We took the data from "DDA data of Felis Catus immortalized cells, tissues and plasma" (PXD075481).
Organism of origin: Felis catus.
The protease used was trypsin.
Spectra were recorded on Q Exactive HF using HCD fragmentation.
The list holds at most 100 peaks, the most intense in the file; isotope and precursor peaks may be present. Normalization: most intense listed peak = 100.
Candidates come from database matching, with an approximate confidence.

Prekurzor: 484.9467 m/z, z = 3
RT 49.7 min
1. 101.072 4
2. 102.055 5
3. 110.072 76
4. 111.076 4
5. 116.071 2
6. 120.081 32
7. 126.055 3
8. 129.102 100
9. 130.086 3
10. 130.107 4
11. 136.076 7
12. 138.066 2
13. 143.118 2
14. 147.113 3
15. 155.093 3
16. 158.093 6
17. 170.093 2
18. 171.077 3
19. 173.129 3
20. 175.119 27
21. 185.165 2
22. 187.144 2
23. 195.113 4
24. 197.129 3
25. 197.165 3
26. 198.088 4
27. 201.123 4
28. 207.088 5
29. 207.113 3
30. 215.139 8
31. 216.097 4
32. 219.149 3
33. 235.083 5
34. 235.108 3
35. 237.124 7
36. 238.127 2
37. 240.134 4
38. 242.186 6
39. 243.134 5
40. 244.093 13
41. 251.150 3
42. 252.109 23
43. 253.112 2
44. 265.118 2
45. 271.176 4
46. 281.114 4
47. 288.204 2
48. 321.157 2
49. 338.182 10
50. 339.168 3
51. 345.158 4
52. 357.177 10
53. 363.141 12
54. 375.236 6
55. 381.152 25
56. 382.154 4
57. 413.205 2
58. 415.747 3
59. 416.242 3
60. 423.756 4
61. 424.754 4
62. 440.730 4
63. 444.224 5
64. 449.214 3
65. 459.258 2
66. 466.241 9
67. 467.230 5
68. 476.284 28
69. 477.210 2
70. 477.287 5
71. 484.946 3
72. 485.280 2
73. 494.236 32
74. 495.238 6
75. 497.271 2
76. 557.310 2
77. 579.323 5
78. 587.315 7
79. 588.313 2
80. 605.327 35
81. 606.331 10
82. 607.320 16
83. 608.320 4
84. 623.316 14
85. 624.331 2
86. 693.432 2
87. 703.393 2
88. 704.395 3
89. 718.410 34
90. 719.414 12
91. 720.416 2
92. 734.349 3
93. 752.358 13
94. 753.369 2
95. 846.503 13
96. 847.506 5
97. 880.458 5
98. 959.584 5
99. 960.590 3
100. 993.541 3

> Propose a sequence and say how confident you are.
HNEIIKLETSIR (0.99)

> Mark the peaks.
175.119 -> y1, 288.204 -> y2, 375.236 -> y3, 476.284 -> y4, 605.327 -> y5, 718.410 -> y6, 846.503 -> y7, 423.756 -> y7^2, 959.584 -> y8, 252.109 -> b2, 381.152 -> b3, 494.236 -> b4, 607.320 -> b5, 424.754 -> b7^2, 158.093 -> y1-17, 271.176 -> y2-17, 459.258 -> y4-17, 587.315 -> y5-18, 235.083 -> b2-17, 363.141 -> b3-18, 477.210 -> b4-17, 415.747 -> b7-18^2, 416.242 -> b7-17^2, 466.241 -> a4, 579.323 -> a5, 484.946 -> prec^3, 173.129 -> int. SI-28, 201.123 -> int. SI, 215.139 -> int. EI-28, 242.186 -> int. IK, 243.134 -> int. EI, 244.093 -> int. NE, 339.168 -> int. NEI-18, 357.177 -> int. NEI, 102.055 -> E immonium, 110.072 -> H immonium, 111.076 -> H immonium+i, 253.112 -> b2+i, 382.154 -> b3+i, 477.287 -> y4+i, 485.280 -> prec^3+i, 495.238 -> b4+i, 588.313 -> y5-18+i, 606.331 -> y5+i, 608.320 -> b5+i, 719.414 -> y6+i, 720.416 -> y6+2i, 847.506 -> y7+i, 960.590 -> y8+i
Looks chimeric with: QSFVLKEGVEYR, charge 3, m/z 485.60; its peaks: 216.097 -> b2, 338.182 -> y2, 623.316 -> y5, 752.358 -> y6, 880.458 -> y7, 993.541 -> y8